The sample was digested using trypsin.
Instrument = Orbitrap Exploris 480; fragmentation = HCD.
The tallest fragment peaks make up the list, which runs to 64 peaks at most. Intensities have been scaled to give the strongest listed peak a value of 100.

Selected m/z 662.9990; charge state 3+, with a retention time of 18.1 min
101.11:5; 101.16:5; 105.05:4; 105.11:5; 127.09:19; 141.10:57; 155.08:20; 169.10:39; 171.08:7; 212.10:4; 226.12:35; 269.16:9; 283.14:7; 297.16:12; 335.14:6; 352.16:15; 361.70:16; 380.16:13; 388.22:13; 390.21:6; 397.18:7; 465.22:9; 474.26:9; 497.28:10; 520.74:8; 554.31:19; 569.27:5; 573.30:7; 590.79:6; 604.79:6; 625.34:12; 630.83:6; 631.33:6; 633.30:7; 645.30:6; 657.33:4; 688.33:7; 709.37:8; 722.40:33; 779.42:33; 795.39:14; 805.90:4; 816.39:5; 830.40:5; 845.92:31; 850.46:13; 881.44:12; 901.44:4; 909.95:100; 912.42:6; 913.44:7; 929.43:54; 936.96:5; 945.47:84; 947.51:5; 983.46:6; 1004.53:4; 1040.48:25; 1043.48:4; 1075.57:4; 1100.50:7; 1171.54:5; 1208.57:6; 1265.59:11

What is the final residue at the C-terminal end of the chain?
Arginine, R.

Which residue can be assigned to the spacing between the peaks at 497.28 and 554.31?
They sit 57.03 apart, and that matches glycine (G) (residue mass 57.02).

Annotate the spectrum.
y5 = 497.28 | y6 = 554.31 | y7 = 625.34 | y8 = 722.40 | y8^2 = 361.70 | y9 = 779.42 | y9^2 = 390.21 | y10 = 850.46 | y11 = 947.51 | y11^2 = 474.26 | y12 = 1004.53 | y13 = 1075.57 | y16^2 = 709.37 | y18^2 = 795.39 | y19^2 = 845.92 | y20^2 = 881.44 | y21^2 = 909.95 | y22^2 = 945.47 | b2 = 169.10 | b3 = 226.12 | b4 = 297.16 | b10 = 912.42 | b11 = 983.46 | b12 = 1040.48 | b12^2 = 520.74 | b13^2 = 569.27 | b14 = 1208.57 | b14^2 = 604.79 | b15 = 1265.59 | b15^2 = 633.30 | y21-NH3^2 = 901.44 | y22-NH3^2 = 936.96 | a2 = 141.10 | a4 = 269.16 | p-NH3^3 = 657.33 | internal GP-CO = 127.09 | internal GP = 155.08 | internal GPAG = 283.14

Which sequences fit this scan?
PAGATGDRGEAGPAGPAGPAGPR
Conf.: 99%
Could also be: -